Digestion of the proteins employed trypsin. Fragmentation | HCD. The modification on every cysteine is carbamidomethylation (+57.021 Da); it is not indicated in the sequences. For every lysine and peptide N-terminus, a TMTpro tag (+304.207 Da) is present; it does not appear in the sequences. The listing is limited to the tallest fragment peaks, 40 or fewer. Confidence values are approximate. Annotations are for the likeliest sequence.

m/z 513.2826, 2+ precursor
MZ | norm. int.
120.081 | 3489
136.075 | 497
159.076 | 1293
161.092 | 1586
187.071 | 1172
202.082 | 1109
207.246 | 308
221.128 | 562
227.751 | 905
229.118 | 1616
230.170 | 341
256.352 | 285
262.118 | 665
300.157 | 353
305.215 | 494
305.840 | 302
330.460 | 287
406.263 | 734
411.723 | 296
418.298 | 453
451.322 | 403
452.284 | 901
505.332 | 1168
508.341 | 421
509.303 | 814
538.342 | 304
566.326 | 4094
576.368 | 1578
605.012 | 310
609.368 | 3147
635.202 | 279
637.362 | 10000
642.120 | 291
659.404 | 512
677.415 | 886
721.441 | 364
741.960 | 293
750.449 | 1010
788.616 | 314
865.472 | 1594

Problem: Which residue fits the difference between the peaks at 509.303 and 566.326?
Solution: They sit 57.023 apart, and that matches glycine (G) (residue mass 57.021).

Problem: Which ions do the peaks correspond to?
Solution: [(120.081, "imm F"), (159.076, "int DA-CO"), (161.092, "y2"), (187.071, "int DA"), (229.118, "int LD"), (300.157, "int ALD"), (305.215, "tag ion"), (452.284, "b1"), (509.303, "b2"), (566.326, "b3"), (609.368, "a4"), (637.362, "b4"), (750.449, "b5"), (865.472, "b6")]

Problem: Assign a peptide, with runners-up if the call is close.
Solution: FGGALDAA (very strong)

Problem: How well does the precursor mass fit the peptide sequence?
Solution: The m/z calculates to 513.2830, so the error is -0.7 ppm.

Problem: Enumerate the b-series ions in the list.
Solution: b1, b2, b3, b4, b5 and b6.

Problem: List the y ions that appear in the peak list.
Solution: y2.